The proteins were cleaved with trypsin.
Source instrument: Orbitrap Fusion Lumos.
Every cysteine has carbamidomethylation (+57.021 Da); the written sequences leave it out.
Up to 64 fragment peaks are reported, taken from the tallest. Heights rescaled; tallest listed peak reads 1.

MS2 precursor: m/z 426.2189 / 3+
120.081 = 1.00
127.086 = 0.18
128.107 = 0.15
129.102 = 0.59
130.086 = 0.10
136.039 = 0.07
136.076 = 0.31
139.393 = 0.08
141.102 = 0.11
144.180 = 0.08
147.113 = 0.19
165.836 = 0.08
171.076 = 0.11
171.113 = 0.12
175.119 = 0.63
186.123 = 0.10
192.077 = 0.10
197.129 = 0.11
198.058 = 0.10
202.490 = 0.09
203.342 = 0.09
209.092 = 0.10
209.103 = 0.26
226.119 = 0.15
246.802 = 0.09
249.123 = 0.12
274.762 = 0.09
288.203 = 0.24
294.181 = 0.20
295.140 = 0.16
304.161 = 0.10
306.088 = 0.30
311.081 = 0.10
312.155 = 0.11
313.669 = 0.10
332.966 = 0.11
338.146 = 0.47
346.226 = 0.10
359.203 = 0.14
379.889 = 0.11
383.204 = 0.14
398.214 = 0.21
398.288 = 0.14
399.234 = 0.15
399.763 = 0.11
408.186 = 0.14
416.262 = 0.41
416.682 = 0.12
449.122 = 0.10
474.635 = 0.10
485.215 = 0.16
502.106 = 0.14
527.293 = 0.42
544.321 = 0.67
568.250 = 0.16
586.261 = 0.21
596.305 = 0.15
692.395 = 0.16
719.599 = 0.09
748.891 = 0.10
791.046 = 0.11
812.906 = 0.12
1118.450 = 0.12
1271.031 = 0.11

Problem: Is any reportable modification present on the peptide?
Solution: No, there is none to report.

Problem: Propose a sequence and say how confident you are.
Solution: {"AHEFTFQQLR": "99%"}

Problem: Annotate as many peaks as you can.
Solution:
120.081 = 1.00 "immonium F"
127.086 = 0.18 "?"
128.107 = 0.15 "?"
129.102 = 0.59 "?"
130.086 = 0.10 "?"
136.039 = 0.07 "?"
136.076 = 0.31 "?"
139.393 = 0.08 "?"
141.102 = 0.11 "?"
144.180 = 0.08 "?"
147.113 = 0.19 "?"
165.836 = 0.08 "?"
171.076 = 0.11 "?"
171.113 = 0.12 "?"
175.119 = 0.63 "y1"
186.123 = 0.10 "?"
192.077 = 0.10 "?"
197.129 = 0.11 "?"
198.058 = 0.10 "?"
202.490 = 0.09 "?"
203.342 = 0.09 "?"
209.092 = 0.10 "?"
209.103 = 0.26 "b2"
226.119 = 0.15 "?"
246.802 = 0.09 "?"
249.123 = 0.12 "FT internal"
274.762 = 0.09 "?"
288.203 = 0.24 "y2"
294.181 = 0.20 "?"
295.140 = 0.16 "?"
304.161 = 0.10 "?"
306.088 = 0.30 "?"
311.081 = 0.10 "?"
312.155 = 0.11 "?"
313.669 = 0.10 "?"
332.966 = 0.11 "?"
338.146 = 0.47 "b3"
346.226 = 0.10 "?"
359.203 = 0.14 "?"
379.889 = 0.11 "?"
383.204 = 0.14 "?"
398.214 = 0.21 "?"
398.288 = 0.14 "?"
399.234 = 0.15 "y3-17"
399.763 = 0.11 "?"
408.186 = 0.14 "?"
416.262 = 0.41 "y3"
416.682 = 0.12 "?"
449.122 = 0.10 "?"
474.635 = 0.10 "?"
485.215 = 0.16 "b4"
502.106 = 0.14 "?"
527.293 = 0.42 "y4-17"
544.321 = 0.67 "y4"
568.250 = 0.16 "b5-18"
586.261 = 0.21 "b5"
596.305 = 0.15 "?"
692.395 = 0.16 "?"
719.599 = 0.09 "?"
748.891 = 0.10 "?"
791.046 = 0.11 "?"
812.906 = 0.12 "?"
1118.450 = 0.12 "?"
1271.031 = 0.11 "?"

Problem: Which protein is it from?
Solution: Dihydroorotate dehydrogenase (quinone) (pyrD, P0A7E2), residues 18 to 27.

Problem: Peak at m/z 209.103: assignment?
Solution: m/z: 209.103 | Ion: b2 | Description: the first 2 residues (AH), charge 1+

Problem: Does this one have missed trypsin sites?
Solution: No, none.

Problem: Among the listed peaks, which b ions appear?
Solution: b2, b3, b4 and b5.